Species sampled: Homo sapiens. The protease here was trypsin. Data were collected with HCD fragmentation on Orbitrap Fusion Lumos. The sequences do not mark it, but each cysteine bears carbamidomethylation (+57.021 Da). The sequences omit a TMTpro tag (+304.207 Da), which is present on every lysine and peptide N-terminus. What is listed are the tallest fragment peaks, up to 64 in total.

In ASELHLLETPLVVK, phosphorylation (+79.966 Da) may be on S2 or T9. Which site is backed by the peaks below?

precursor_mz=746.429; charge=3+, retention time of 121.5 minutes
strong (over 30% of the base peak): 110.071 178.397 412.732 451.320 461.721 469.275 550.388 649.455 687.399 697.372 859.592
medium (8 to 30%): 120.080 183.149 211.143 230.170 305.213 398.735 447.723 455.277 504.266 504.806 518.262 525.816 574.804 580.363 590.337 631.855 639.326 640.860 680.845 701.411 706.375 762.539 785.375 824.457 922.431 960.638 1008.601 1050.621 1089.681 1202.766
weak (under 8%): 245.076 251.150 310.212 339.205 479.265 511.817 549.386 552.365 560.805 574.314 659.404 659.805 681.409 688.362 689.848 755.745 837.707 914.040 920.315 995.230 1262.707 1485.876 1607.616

S2 fits b5++ at 461.721, b6++ at 518.262 and y6 at 960.638; the alternative, T9, fails to. So it is S2: AS[Phospho]ELHLLETPLVVK.

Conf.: 99%
Labelled peaks: [(110.071, "immonium H"), (183.149, "int. PL-CO"), (211.143, "int. PL"), (251.150, "int. LH"), (305.213, "whole tag"), (310.212, "int. PLV"), (412.732, "b5-H3PO4++"), (451.320, "y1"), (461.721, "b5++"), (469.275, "b6-H3PO4++"), (518.262, "b6++"), (525.816, "b7-H3PO4++"), (550.388, "y2"), (574.314, "b3-H3PO4"), (574.804, "b7++"), (590.337, "b8-H3PO4++"), (639.326, "b8++"), (640.860, "b9-H3PO4++"), (649.455, "y3"), (680.845, "b9-H2O++"), (687.399, "b4-H3PO4"), (689.848, "b9++"), (762.539, "y4"), (785.375, "b4"), (824.457, "b5-H3PO4"), (859.592, "y5"), (922.431, "b5"), (960.638, "y6"), (1050.621, "b7-H3PO4"), (1089.681, "y7"), (1202.766, "y8")]